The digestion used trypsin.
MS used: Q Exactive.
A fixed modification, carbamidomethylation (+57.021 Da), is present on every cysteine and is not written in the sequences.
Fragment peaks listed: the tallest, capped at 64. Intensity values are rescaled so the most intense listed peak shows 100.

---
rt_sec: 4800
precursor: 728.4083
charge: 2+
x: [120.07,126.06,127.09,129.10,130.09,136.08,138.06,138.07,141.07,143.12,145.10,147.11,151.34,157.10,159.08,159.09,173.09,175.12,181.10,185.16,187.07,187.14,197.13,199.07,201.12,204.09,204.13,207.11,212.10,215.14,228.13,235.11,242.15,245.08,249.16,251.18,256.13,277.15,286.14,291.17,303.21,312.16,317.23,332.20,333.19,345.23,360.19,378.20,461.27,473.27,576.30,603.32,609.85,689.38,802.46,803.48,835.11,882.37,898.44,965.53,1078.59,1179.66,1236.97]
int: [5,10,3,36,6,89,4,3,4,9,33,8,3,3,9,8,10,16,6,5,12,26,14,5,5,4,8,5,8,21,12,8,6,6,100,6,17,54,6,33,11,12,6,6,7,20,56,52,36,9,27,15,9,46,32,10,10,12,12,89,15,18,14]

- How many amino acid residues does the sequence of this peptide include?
  13 residues.

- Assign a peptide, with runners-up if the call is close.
  IYTLYIIDGISGK, probability 99%

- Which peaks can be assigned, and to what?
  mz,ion
129.10,y1-H2O
130.09,y1-NH3
136.08,imm. Y
147.11,y1
187.14,TL-CO internal
197.13,TL-H2O internal
201.12,IS internal
204.13,y2
215.14,TL internal
249.16,a2
277.15,b2
286.14,IDG internal
291.17,y3
360.19,b3-H2O
378.20,b3
461.27,y5
473.27,b4-H2O
576.30,y6
689.38,y7
802.46,y8
965.53,y9
1179.66,y11

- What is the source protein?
  ER membrane protein complex subunit 1 (PF3D7_0811200, Q8IAU7), residues 907 to 919.

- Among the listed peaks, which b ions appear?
  b2 and b3.

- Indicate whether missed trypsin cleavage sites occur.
  No site was missed.

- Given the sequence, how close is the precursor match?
  The expected m/z is 728.4083, making the error 0.0 ppm.